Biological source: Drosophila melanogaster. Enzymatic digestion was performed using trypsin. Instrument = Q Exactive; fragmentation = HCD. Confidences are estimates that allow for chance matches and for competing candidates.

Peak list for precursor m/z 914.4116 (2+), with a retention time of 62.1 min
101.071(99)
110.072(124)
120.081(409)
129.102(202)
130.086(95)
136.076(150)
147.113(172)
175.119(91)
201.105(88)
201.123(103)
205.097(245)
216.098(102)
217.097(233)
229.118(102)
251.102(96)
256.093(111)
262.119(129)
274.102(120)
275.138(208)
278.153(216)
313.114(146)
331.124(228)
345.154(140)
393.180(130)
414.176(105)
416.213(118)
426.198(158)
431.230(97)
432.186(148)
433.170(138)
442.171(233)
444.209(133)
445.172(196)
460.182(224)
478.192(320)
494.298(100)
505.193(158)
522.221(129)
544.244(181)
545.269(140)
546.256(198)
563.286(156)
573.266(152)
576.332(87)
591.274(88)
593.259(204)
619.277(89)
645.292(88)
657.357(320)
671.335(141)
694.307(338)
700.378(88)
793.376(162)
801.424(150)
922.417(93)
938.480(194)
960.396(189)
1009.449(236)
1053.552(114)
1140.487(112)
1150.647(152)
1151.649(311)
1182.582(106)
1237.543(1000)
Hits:
1) FGGTDLPMSEVTAEDMK	firm
Calculated monoisotopic mass: 1826.8067 Da
Mass error: +1.1 ppm
Intensity explained: 57%
Cleavages seen: 14 of 16
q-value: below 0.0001
From protein: DNA replication licensing factor Mcm6 (Mcm6, Q9V461)
Peaks accounted for: y11 (1237.543), F immonium (120.081), y6 (694.307), b5 (478.192), b2 (205.097), y9 (1009.449), int. GGTD (331.124), b5-H2O (460.182), y2 (278.153), y5 (593.259), y1-H2O (129.102), int. PMSE (445.172), int. PMSEV (544.244), y1 (147.113), y7 (793.376), y4-NH3 (505.193), b6-H2O (573.266), b4-H2O (345.154), y3 (393.180), y4 (522.221), b3 (262.119), int. GTD (274.102), y10 (1140.487), int. GTD-H2O (256.093), int. VT (201.123), int. DL (229.118), int. GGT (216.098), y1-NH3 (130.086), y8 (922.417), y11(2+) (619.277), b6 (591.274), int. PMSEVT (645.292)